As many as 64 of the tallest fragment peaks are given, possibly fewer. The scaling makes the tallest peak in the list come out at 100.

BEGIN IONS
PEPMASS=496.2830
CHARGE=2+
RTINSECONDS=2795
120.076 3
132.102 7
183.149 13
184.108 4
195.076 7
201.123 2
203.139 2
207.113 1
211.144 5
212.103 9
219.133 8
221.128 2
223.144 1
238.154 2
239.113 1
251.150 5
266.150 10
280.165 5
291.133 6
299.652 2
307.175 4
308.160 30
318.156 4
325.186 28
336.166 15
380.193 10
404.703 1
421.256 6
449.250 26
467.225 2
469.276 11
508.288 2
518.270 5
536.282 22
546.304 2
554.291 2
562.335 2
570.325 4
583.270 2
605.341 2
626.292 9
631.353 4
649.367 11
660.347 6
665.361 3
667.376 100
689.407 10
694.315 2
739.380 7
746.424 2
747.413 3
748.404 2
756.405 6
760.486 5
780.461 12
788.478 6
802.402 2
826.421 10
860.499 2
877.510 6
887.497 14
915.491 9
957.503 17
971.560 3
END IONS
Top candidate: NPIPTHLSL
Certainty: very high
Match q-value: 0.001
Organism: Homo sapiens
Residues whose order the peaks leave open: none
Explained peaks: y1 at 132.102; y2 at 219.133; y4 at 469.276; y5 at 570.325; y6 at 667.376; y7 at 780.461; y8 at 877.510; b2 at 212.103; b3 at 325.186; b6 at 660.347; y2-H2O at 201.123; y6-H2O at 649.367; b2-NH3 at 195.076; b3-H2O at 307.175; b3-NH3 at 308.160; b7-NH3 at 756.405; a2 at 184.108; internal PI-CO at 183.149; internal PI at 211.144; internal TH at 239.113; internal HL at 251.150; internal PTH-H2O at 318.156; internal PTH at 336.166; internal IPTH at 449.250; internal PTHLS at 536.282; internal PIPTH at 546.304

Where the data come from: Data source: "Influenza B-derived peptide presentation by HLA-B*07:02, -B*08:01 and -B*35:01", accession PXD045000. organism=Homo sapiens. Cryomilled cell lysis, HLA-I immunoaffinity purification with W6/32, acid elution, RP-HPLC fractionation pooled into 9 pools, iRT peptides spiked; DDA LC-MS/MS on Q Exactive Plus. Digestion enzyme: none used.